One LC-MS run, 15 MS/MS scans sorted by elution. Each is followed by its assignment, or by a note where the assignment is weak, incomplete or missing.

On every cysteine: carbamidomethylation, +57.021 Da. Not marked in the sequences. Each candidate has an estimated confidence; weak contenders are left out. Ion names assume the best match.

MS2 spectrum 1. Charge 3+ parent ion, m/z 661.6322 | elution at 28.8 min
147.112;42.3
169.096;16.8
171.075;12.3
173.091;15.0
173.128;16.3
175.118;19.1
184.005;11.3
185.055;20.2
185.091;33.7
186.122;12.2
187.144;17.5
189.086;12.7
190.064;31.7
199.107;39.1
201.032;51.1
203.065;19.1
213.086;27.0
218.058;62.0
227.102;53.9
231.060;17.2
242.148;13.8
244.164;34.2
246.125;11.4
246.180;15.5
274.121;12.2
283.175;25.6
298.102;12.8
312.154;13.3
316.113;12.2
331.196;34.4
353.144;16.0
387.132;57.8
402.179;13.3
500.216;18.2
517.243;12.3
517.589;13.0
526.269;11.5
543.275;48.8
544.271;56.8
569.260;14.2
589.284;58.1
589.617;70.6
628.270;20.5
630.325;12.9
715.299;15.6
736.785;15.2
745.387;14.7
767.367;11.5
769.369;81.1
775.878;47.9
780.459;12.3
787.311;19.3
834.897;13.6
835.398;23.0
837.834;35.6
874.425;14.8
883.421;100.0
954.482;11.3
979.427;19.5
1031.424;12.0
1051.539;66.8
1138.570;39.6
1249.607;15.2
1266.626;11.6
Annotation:
  147.112 y1
  190.064 a2
  218.058 b2
  244.164 y2
  283.175 internal PGK
  331.196 y3
  387.132 internal CPE
  402.179 internal CLQ
  500.216 internal PECL
  526.269 y10++
  543.275 y5
  589.284 y16+++
  589.617 y16+++ isotope
  628.270 internal PECLQ
  715.299 internal PECLQS
  769.369 y7
  834.897 y15++
  835.398 y15++ isotope
  883.421 y16++
  954.482 y9
  1051.539 y10
  1138.570 y11
  1249.607 y12-NH3
  1266.626 y12
Leading candidate: GCPECLQSPGKPEPDSPK - 0.90
Formula: C82H131N23O30S2
Theoretical neutral mass: 1981.8874 Da
Bond coverage: 11 of 17
Neutral mass: 1981.875 Da

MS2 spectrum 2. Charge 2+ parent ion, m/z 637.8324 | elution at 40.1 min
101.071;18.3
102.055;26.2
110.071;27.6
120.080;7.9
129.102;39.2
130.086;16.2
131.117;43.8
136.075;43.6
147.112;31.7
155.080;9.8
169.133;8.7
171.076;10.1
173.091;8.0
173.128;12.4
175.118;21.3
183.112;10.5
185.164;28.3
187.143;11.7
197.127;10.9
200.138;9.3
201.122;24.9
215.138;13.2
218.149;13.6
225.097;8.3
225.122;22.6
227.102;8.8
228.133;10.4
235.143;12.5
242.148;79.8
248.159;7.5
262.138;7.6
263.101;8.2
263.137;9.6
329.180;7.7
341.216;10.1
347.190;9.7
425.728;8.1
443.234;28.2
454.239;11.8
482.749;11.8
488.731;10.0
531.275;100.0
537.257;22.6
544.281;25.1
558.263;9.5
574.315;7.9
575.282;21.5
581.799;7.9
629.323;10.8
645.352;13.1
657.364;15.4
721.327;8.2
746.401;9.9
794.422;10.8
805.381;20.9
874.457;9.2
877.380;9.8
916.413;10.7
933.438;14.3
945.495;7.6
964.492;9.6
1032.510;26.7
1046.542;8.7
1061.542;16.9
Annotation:
  101.071 Imm-Q
  102.055 a1
  175.118 y1
  201.122 a2
  645.352 y5
  746.401 y6
  874.457 y7
  945.495 y8
  1046.542 y9
Leading candidate: EVTAQTEEVIR - 0.90
Formula: C53H91N15O21
Theoretical neutral mass: 1273.6514 Da
Bond coverage: 6 of 10
Neutral mass: 1273.650 Da
Looks chimeric with: LQVQCANIEAK [z=2] - y1 147.112, y2 218.149, b2 242.148, b3 341.216, y3 347.190, y5 574.315, y7 805.381, y8 933.438, y9 1032.510

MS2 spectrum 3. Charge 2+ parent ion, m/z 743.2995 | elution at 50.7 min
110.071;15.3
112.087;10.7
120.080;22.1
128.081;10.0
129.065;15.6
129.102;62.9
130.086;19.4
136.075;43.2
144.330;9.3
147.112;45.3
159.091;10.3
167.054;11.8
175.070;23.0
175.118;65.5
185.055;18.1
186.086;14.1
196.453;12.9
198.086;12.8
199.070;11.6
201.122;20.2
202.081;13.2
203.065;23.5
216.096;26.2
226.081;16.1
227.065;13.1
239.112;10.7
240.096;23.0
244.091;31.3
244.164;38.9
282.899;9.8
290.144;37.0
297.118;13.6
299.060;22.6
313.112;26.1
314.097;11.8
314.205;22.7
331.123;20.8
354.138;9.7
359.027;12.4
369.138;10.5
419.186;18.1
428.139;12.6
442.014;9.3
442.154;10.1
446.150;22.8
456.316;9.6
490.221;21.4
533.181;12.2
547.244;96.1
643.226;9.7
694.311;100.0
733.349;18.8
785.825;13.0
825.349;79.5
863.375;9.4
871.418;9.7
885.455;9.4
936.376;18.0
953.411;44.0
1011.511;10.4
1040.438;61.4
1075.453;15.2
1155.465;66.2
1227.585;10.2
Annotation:
  112.087 Imm-R-NH3
  120.080 Imm-F
  129.065 internal GA
  175.070 a2
  175.118 y1
  185.055 b2-H2O
  198.086 internal SQ-H2O
  203.065 b2
  216.096 internal SQ
  244.091 internal QD
  290.144 y2
  313.112 b3-H2O
  314.097 b3-NH3
  331.123 b3
  419.186 y3
  428.139 b4-H2O
  446.150 b4
  490.221 y4
  533.181 b5
  547.244 y5
  643.226 b6-H2O
  694.311 y6
  825.349 y7
  936.376 y8-NH3
  953.411 y8
  1040.438 y9
  1155.465 y10
Leading candidate: DSQDSQMFGAEDR - 0.99
Formula: C58H88N18O26S
Theoretical neutral mass: 1484.5838 Da
Bond coverage: 11 of 12
Neutral mass: 1484.584 Da

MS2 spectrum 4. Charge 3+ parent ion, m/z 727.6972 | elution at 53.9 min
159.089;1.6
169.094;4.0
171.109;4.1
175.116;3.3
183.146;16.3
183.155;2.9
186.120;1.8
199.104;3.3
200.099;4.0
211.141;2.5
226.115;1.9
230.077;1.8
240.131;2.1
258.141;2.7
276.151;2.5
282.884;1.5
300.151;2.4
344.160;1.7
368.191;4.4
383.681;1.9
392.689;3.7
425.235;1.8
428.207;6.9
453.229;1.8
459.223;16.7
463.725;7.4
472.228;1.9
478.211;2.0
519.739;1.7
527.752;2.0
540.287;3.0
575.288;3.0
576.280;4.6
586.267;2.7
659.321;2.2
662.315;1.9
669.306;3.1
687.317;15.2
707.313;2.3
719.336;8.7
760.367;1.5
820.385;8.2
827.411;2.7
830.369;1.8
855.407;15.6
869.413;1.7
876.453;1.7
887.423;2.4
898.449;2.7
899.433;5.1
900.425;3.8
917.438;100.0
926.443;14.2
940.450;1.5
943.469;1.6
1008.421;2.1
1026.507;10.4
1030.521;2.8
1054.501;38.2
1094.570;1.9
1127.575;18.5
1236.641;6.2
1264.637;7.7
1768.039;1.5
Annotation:
  159.089 Imm-W
  175.116 y1
  240.131 internal PAA
  344.160 b5++
  368.191 internal PAAQ
  383.681 b6-H2O++
  392.689 b6++
  428.207 b7++
  459.223 y10++
  463.725 b8++
  472.228 b3
  527.752 b9++
  575.288 y6
  576.280 b10++
  586.267 b4
  659.321 a5
  662.315 y7
  669.306 b5-H2O
  687.317 b5
  719.336 y8
  820.385 y9
  827.411 a7
  855.407 b7
  898.449 a8
  899.433 y10-H2O
  917.438 y10
  926.443 b8
  1026.507 a9
  1030.521 y11
  1054.501 b9
  1127.575 y12
  1236.641 a11
  1264.637 b11
Leading candidate: RWENTPAAQPIPTGSGSQAGR - 0.99
Formula: C92H145N31O31
Theoretical neutral mass: 2180.0723 Da
Bond coverage: 14 of 20
Neutral mass: 2180.070 Da

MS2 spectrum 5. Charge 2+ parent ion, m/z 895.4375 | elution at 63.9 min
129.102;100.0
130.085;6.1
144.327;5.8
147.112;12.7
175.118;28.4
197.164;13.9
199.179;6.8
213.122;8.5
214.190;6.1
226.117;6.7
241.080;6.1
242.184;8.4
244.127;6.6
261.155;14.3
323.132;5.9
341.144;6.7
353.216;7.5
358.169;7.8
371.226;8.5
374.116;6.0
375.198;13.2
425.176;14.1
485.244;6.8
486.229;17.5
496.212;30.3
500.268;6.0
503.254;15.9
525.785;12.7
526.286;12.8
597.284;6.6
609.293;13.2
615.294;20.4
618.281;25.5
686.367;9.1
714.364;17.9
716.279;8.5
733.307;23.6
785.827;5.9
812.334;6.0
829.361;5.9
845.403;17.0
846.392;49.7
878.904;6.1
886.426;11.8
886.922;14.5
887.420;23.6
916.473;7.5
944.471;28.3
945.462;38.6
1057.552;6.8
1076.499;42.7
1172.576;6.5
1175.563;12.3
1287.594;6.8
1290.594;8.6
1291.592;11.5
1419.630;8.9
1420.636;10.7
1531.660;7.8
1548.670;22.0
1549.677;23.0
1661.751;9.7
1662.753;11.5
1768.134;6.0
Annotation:
  129.102 y1-H2O
  130.085 y1-NH3
  147.112 y1
  214.190 a2
  242.184 b2
  244.127 y2-NH3
  261.155 y2
  353.216 b3-H2O
  358.169 y3-NH3
  371.226 b3
  374.116 internal EED
  375.198 y3
  485.244 y4-H2O
  486.229 y4-NH3
  500.268 b4
  503.254 y4
  597.284 b5-H2O
  615.294 b5
  618.281 y5
  686.367 a6
  714.364 b6
  716.279 y6-NH3
  733.307 y6
  829.361 y7-NH3
  845.403 b7
  846.392 y7
  886.426 prec-H2O++
  886.922 prec-NH3++
  887.420 prec-NH3++ isotope
  916.473 a8
  944.471 b8
  945.462 y8
  1057.552 b9
  1076.499 y9
  1172.576 b10
  1175.563 y10
  1287.594 b11
  1290.594 y11
  1291.592 y11 isotope
  1419.630 y12
  1420.636 y12 isotope
  1531.660 y13-NH3
  1548.670 y13
  1549.677 y13 isotope
  1661.751 y14
  1662.753 y14 isotope
Leading candidate: KIEEDVMVLDDQNNK - 0.99
Formula: C74H124N20O29S
Theoretical neutral mass: 1788.8564 Da
Bond coverage: 14 of 14
Neutral mass: 1788.860 Da

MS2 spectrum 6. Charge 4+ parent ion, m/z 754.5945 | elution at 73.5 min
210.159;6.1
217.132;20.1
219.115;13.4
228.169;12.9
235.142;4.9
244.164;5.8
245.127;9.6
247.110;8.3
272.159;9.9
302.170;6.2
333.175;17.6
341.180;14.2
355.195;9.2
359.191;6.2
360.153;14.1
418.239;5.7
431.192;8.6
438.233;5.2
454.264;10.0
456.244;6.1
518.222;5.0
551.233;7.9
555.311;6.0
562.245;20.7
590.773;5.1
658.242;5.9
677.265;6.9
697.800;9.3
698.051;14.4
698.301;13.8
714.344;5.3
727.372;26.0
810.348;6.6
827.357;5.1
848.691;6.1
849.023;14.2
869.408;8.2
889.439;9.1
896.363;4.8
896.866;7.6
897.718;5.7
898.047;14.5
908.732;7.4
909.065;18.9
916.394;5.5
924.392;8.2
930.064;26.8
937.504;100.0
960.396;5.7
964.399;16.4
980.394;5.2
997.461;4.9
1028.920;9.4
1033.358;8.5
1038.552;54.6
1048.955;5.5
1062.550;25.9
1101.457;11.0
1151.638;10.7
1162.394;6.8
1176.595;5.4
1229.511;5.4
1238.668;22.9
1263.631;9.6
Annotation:
  210.159 b2-H2O
  228.169 b2
  302.170 internal STL
  333.175 y3
  360.153 internal PFD
  431.192 internal PFDA
  518.222 internal PFDAS
  551.233 y11++
  562.245 y6
  677.265 y7
  697.800 y27++++
  698.051 y27++++ isotope
  698.301 y27++++ 2nd isotope
  727.372 b7-H2O
  810.348 y24+++
  848.691 y25+++
  849.023 y25+++ isotope
  896.363 y18++
  896.866 y18++ isotope
  897.718 y26+++
  898.047 y26+++ isotope
  930.064 y27+++
  960.396 y19++
  964.399 y10
  1028.920 y20++
  1101.457 y11
  1229.511 y12
Leading candidate: KVPFDASTLHQSDAM[+15.9949]AAQHGMVDGGDGEK - 0.90
Formula: C125H195N37O46S2
Theoretical neutral mass: 3014.3498 Da
Bond coverage: 13 of 28
Neutral mass: 3014.349 Da

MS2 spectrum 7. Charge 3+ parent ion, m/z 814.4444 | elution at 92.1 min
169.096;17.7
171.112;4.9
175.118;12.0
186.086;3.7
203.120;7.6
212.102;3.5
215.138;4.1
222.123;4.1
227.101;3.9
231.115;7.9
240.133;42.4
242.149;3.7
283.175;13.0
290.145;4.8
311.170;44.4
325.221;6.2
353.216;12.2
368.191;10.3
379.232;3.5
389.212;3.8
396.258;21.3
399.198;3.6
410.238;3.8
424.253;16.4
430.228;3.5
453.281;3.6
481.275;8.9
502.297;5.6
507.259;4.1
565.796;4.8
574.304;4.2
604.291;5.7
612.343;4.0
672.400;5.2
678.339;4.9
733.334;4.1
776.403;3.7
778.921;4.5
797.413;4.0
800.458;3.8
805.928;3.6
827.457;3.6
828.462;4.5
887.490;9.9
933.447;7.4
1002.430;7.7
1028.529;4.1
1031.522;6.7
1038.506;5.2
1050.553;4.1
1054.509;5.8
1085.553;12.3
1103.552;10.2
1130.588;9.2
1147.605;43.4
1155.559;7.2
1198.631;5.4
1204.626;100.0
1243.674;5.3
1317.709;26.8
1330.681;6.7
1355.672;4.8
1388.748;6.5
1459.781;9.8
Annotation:
  171.112 b2
  242.149 b3
  507.259 b10-H2O++
  565.796 b11++
  612.343 y5
  1028.529 y9
  1031.522 b10
  1085.553 y10
  1130.588 b11
  1198.631 y11
  1243.674 b12
Leading candidate: GLATQHPPTQVLIGTDSITNLHK - 0.90
Formula: C107H177N31O34
Theoretical neutral mass: 2440.3074 Da
Bond coverage: 8 of 22
Neutral mass: 2440.311 Da
Looks chimeric with: GAGIGGLGITVEGPSESK [z=2] - b3 186.086, y6 604.291, y7 733.334, y9 933.447, y11 1103.552, y14 1330.681

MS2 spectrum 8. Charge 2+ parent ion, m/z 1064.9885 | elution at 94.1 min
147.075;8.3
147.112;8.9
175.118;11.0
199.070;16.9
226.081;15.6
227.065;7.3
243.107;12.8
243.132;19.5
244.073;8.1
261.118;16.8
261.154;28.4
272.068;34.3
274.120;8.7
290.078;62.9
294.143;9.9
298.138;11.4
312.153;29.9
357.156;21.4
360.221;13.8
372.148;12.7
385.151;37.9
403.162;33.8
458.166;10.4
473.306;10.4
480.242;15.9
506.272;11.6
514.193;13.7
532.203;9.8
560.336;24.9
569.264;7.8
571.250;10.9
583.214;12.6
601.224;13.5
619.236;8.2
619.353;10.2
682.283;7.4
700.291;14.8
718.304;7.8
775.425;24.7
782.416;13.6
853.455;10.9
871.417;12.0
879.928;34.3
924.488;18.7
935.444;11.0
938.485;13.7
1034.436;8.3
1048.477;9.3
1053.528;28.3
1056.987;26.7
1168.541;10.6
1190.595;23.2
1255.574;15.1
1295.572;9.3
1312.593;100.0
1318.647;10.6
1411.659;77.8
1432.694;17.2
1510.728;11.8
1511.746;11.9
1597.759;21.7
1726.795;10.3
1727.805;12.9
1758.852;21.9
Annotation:
  147.112 y1
  243.132 internal IE
  261.154 y2
  272.068 b2-H2O
  274.120 internal CI
  290.078 b2
  360.221 y3
  385.151 b3-H2O
  403.162 b3
  473.306 y4
  514.193 b4-H2O
  532.203 b4
  560.336 y5
  601.224 b5-H2O
  619.236 b5
  700.291 b6-H2O
  718.304 b6
  775.425 y7
  938.485 y8
  1168.541 y10
  1255.574 y11
  1295.572 y12-NH3
  1312.593 y12
  1411.659 y13
  1510.728 y14
  1597.759 y15
  1726.795 y16
  1727.805 y16 isotope
Leading candidate: ECIESVVGSDDYSQSLVNK - 0.99
Formula: C88H141N23O36S
Theoretical neutral mass: 2127.9630 Da
Bond coverage: 15 of 18
Neutral mass: 2127.962 Da

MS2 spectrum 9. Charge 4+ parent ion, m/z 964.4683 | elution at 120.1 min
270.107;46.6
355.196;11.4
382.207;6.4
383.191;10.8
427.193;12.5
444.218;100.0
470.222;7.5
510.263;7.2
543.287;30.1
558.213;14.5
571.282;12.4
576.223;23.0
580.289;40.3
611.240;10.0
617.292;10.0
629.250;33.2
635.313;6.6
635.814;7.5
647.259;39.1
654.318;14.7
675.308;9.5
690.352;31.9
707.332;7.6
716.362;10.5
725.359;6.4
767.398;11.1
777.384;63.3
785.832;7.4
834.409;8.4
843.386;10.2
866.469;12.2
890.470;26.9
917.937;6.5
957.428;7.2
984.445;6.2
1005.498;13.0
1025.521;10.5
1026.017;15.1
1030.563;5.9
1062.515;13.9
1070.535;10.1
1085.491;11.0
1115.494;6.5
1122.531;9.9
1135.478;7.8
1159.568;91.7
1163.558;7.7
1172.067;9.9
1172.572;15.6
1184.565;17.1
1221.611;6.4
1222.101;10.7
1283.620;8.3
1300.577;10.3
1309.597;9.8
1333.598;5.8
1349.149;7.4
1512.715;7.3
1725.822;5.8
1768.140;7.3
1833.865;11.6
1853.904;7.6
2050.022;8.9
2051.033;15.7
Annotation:
  270.107 internal PGD
  382.207 internal PVGGA
  383.191 internal PGDL
  427.193 y4-NH3
  444.218 y4
  470.222 internal PGDLS
  543.287 y5
  558.213 b7-H2O
  571.282 y11-H2O++
  576.223 b7
  580.289 y11++
  617.292 internal PGDLSF
  629.250 b8-H2O
  635.313 y12-H2O++
  635.814 y12-H2O++ isotope
  647.259 b8
  675.308 internal PYTGQQ
  690.352 y6
  777.384 y7
  843.386 b10
  890.470 y8
  957.428 b12
  1005.498 y9
  1062.515 y10
  1115.494 b14
  1122.531 y21++
  1159.568 y11
  1163.558 y22-NH3++
  1172.067 y22++
  1172.572 y22++ isotope
  1221.611 y23++
  1300.577 b16
  1512.715 b18
  1833.865 y17
Leading candidate: SDTSGGAAPVGGASGQLVVTATHPYTGQQPGDLSFVPGDR - 0.90
Formula: C165H256N48O59
Theoretical neutral mass: 3853.8507 Da
Bond coverage: 18 of 39
Neutral mass: 3853.844 Da

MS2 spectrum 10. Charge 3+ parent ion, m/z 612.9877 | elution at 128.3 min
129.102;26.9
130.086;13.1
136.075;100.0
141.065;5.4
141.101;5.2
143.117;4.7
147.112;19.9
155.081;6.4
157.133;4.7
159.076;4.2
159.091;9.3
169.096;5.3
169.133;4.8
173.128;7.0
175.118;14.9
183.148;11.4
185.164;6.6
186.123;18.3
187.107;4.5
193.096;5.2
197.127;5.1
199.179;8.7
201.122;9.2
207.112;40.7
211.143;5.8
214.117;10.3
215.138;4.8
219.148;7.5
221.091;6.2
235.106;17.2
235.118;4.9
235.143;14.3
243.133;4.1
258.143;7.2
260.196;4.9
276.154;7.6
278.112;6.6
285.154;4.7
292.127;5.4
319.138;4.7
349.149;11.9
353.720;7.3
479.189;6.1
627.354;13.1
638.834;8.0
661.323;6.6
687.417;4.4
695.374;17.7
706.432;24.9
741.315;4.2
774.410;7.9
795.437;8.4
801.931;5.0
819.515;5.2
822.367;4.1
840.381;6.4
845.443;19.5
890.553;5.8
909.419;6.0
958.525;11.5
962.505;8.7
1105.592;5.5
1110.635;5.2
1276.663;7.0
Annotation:
  129.102 y1-H2O
  130.086 y1-NH3
  136.075 Imm-Y
  147.112 y1
  186.123 internal NV-CO
  207.112 a2
  214.117 internal NV
  235.106 b2
  258.143 y2-H2O
  276.154 y2
  278.112 internal YN
  285.154 internal LGN
  319.138 internal GNF
  349.149 b3
  638.834 y11++
  661.323 y5
  695.374 y12++
  774.410 y6
  801.931 y14++
  845.443 y7
  958.525 y8
  1105.592 y9
  1276.663 y11
Leading candidate: AYNVLGNFLALNRDEK - 0.90
Formula: C82H129N23O25
Theoretical neutral mass: 1835.9530 Da
Bond coverage: 11 of 15
Neutral mass: 1835.941 Da

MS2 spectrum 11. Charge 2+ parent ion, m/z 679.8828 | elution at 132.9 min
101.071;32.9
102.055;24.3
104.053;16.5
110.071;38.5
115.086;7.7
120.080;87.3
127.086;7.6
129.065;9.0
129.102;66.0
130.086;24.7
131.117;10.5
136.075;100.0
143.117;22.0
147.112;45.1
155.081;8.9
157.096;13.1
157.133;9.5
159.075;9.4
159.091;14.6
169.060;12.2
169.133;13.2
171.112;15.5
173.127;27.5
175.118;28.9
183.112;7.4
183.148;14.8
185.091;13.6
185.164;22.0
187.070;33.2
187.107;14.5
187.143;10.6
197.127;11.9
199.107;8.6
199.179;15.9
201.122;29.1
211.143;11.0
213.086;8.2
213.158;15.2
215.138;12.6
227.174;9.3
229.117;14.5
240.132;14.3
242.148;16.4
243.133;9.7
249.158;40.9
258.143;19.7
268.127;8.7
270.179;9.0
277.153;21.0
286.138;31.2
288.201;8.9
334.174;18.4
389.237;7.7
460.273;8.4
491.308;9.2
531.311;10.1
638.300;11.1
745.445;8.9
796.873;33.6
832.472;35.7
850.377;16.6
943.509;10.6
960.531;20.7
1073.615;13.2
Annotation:
  101.071 Imm-Q
  102.055 a1
  129.102 y1-H2O
  130.086 y1-NH3
  147.112 y1
  159.075 a2
  169.060 b2-H2O
  187.070 b2
  258.143 a3
  268.127 b3-H2O
  270.179 internal GVL
  286.138 b3
  389.237 y3
  460.273 y4
  531.311 y5
  745.445 y7
  832.472 y8
  943.509 y9-NH3
  960.531 y9
  1073.615 y10
Leading candidate: EGVLQSTLAALEK - 0.99
Formula: C59H103N15O21
Theoretical neutral mass: 1357.7453 Da
Bond coverage: 9 of 12
Neutral mass: 1357.751 Da

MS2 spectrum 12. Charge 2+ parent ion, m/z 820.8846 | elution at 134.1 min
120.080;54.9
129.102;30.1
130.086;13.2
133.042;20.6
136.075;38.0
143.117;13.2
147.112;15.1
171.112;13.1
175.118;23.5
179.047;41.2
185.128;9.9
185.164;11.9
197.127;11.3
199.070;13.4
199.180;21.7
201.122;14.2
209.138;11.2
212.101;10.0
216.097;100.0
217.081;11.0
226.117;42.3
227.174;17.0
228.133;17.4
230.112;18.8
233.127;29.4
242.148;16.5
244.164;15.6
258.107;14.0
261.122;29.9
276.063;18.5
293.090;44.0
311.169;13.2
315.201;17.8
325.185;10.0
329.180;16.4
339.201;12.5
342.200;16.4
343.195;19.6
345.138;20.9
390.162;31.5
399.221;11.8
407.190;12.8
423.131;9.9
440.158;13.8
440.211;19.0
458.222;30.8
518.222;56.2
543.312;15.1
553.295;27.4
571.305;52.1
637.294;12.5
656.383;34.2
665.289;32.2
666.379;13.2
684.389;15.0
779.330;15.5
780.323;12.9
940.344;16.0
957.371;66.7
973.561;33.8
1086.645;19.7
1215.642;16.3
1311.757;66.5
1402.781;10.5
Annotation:
  120.080 Imm-F
  133.042 Imm-C(cam)
  136.075 Imm-Y
  179.047 y1
  199.180 a2
  212.101 internal TAG-H2O
  227.174 b2
  230.112 internal TAG
  242.148 internal AGI
  276.063 y2-NH3
  293.090 y2
  339.201 internal AGIP
  342.200 b3
  343.195 internal TAGI
  345.138 internal DTAG
  390.162 internal PYE
  423.131 y3-NH3
  440.158 y3
  518.222 internal PYEQ
  543.312 a6
  553.295 b6-H2O
  571.305 b6
  665.289 internal PYEQF
  666.379 b7-H2O
  684.389 b7
  779.330 internal PYEQFN
  940.344 y7-NH3
  957.371 y7
Leading candidate: LLDTAGIPYEQFNC - 0.99
Formula: C73H109N17O24S
Theoretical neutral mass: 1639.7552 Da
Bond coverage: 7 of 13
Neutral mass: 1639.755 Da

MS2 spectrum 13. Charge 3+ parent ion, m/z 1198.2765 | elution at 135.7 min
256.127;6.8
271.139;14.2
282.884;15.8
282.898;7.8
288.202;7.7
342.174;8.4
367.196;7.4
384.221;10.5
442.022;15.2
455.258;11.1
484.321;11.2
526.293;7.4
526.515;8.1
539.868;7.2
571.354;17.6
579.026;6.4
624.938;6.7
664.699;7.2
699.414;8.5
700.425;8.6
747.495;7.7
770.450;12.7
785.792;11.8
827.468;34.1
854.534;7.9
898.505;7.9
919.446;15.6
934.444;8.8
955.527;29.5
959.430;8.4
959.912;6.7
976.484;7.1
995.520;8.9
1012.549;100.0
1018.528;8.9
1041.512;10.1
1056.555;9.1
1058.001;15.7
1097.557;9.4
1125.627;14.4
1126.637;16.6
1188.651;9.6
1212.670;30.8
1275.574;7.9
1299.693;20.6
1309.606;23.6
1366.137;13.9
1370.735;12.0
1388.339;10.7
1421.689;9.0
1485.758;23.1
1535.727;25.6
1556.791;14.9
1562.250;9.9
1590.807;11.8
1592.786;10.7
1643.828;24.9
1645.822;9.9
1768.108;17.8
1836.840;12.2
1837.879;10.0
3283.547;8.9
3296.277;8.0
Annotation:
  271.139 b3
  288.202 y2
  342.174 b4
  384.221 internal QAAL
  455.258 b5
  484.321 y4
  571.354 y5
  699.414 y6
  770.450 y7
  827.468 y8
  898.505 y9
  955.527 y10
  995.520 y11-NH3
  1012.549 y11
  1125.627 y12
  1126.637 y12 isotope
  1188.651 b12
  1212.670 y13
  1299.693 y14
  1370.735 y15
  1485.758 y16
  1556.791 y17
  1643.828 y18
Leading candidate: AQAALQAVNALHGGGMGSMAISADASSIGGAGAQSPVLR - 0.90
Formula: C149H250N48O51S2
Theoretical neutral mass: 3591.7886 Da
Bond coverage: 20 of 38
Neutral mass: 3591.808 Da

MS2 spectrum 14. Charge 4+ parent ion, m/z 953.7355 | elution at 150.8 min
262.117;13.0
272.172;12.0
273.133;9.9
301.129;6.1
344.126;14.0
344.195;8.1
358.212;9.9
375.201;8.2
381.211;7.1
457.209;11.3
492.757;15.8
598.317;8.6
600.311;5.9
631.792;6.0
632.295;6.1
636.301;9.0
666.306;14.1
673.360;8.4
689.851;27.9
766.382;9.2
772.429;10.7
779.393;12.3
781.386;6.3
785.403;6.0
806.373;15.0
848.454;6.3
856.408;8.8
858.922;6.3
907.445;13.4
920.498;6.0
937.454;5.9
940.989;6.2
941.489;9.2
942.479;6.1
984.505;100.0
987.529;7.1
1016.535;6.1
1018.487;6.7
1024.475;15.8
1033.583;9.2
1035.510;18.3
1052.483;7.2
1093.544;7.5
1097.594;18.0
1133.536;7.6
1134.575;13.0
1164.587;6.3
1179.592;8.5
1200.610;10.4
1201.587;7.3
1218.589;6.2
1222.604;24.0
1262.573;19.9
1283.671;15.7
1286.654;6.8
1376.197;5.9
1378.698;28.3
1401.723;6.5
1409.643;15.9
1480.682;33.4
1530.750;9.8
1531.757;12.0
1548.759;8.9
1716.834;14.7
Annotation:
  358.212 internal PFL
  492.757 y9++
  598.317 internal PSLTAQ
  636.301 internal PFLYD
  673.360 y6
  772.429 y7
  940.989 y17++
  941.489 y17++ isotope
  984.505 y9
  1097.594 y10
  1222.604 b32+++
  1283.671 y11
Leading candidate: NTPFLYDLVMTHALEWPSLTAQWLPDVSRPEGK - 0.60
Neutral mass: 3810.913 Da

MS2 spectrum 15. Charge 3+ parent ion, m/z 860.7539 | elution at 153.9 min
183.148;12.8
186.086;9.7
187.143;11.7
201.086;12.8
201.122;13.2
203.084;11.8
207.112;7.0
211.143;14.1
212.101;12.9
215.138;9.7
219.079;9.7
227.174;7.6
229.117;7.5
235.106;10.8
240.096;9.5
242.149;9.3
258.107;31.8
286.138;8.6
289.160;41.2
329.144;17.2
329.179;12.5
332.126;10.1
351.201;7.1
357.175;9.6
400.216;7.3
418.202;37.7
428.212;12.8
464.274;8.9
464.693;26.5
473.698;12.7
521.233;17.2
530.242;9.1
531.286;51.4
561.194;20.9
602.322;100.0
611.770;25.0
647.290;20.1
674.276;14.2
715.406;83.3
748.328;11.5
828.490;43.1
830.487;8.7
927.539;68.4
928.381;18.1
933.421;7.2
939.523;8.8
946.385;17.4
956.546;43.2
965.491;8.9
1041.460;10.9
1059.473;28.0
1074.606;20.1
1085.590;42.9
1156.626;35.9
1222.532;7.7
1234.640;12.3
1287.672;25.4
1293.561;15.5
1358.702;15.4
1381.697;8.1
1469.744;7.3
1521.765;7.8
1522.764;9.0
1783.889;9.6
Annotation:
  186.086 internal GQ
  201.086 internal AE
  201.122 internal SL
  203.084 internal AM
  207.112 internal YA-CO
  212.101 b2
  227.174 internal LI
  229.117 internal DL
  235.106 internal YA
  240.096 internal EQ-H2O
  242.149 internal QL
  258.107 internal EQ
  286.138 internal DLG
  289.160 y2
  329.144 internal AEQ
  329.179 internal QSL
  332.126 internal MAE
  357.175 internal LEN
  418.202 y3
  428.212 internal ALEN
  531.286 y4
  561.194 b5
  602.322 y5
  674.276 b6
  715.406 y6
  828.490 y7
  928.381 b9-H2O
  939.523 y8-NH3
  946.385 b9
  956.546 y8
  1041.460 b10-H2O
  1059.473 b10
  1085.590 y9
  1156.626 y10
  1222.532 b11
  1287.672 y11
  1293.561 b12
  1358.702 y12
  1521.765 y13
  1522.764 y13 isotope
Leading candidate: PNM[+15.9949]SDLGQSLYAMAEQLIALENR - 0.90
Formula: C109H178N30O38S2
Theoretical neutral mass: 2579.2360 Da
Bond coverage: 16 of 22
Neutral mass: 2579.240 Da

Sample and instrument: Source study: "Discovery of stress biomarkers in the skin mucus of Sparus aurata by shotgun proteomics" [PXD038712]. The analysed material came from Sparus aurata. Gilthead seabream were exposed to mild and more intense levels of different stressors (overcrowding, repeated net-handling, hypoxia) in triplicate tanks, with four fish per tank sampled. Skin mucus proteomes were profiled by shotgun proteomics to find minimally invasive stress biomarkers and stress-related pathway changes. Recorded for this sample: material: skin mucus; treatment: hypoxia. Digestion: trypsin. Instrument of acquisition: Q Exactive.